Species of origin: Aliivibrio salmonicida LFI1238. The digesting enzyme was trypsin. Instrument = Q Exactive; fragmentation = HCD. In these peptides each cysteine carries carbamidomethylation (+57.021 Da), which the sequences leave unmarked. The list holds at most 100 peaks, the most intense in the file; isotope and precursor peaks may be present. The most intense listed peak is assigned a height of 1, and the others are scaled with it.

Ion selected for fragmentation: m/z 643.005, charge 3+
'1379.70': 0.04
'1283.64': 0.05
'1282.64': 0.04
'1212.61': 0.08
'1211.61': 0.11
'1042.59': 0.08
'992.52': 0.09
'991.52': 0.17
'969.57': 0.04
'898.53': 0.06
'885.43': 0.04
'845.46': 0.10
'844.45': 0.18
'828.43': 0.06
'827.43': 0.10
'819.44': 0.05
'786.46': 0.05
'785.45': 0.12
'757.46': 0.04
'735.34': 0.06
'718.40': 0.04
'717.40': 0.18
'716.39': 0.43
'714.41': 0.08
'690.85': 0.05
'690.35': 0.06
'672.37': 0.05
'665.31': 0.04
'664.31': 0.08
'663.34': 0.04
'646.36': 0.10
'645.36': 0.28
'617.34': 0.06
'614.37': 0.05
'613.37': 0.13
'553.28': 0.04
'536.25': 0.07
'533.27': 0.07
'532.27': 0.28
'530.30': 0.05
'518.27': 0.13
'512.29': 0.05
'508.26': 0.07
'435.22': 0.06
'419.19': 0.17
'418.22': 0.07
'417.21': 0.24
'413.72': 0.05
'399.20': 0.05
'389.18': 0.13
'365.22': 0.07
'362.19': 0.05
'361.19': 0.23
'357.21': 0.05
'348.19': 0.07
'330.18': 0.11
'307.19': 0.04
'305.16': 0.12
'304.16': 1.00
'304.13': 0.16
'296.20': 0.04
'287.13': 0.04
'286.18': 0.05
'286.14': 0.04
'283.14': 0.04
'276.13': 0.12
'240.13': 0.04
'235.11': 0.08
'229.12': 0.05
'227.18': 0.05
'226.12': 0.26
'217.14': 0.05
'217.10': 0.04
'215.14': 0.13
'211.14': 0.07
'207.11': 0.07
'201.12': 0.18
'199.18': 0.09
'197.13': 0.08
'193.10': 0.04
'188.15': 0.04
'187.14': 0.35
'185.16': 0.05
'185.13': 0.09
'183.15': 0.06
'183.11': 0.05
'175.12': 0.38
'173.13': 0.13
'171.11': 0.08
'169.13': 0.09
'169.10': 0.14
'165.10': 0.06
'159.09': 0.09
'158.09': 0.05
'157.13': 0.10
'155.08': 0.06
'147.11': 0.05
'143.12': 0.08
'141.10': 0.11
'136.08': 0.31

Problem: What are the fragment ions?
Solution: immonium Y at 136.08; int PA-CO at 141.10; int AI-CO at 157.13; y1-NH3 at 158.09; int PA at 169.10; a2 at 173.13; y1 at 175.12; b2-H2O at 183.11; int IP-CO at 183.15; int AI at 185.13; int IL-CO at 199.18; b2 at 201.12; int SF-CO at 207.11; int IP at 211.14; int SF-H2O at 217.10; int PAG at 226.12; int IL at 227.18; int LD at 229.12; int SF at 235.11; int FQ at 276.13; y2-NH3 at 287.13; y2 at 304.16; y2 iso1 at 305.16; b3-H2O at 330.18; b3 at 348.19; int PAGY at 389.18; y7-H2O^2 at 413.72; b4-H2O at 417.21; b4-H2O iso1 at 418.22; y3 at 419.19; b4 at 435.22; b5-H2O at 530.30; y4 at 532.27; y4 iso1 at 533.27; int PAGYF at 536.25; b6 at 645.36; b6 iso1 at 646.36; int PAGYFQ at 664.31; int PAGYFQ iso1 at 665.31; y12^2 at 690.35; y12^2 iso1 at 690.85; b7 at 716.39; b7 iso1 at 717.40; b7 iso2 at 718.40; y7-NH3 at 827.43; y7-NH3 iso1 at 828.43; y7 at 844.45; y7 iso1 at 845.46; y8 at 991.52; y8 iso1 at 992.52; b11 at 1211.61; b11 iso1 at 1212.61; b12 at 1282.64; b12 iso1 at 1283.64; y12 at 1379.70

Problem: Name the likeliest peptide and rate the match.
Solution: LSFSIPAGYFQAILDER
Confidence: 0.99
Another precursor seems to contribute: TIAAIEAGDKEAATAALAIATPLLDR/4 at m/z 642.36, with b2 at 215.14; b3 at 286.18; b4 at 357.21; y5 at 613.37; y6 at 714.41; y7 at 785.45; y8 at 898.53; y9 at 969.57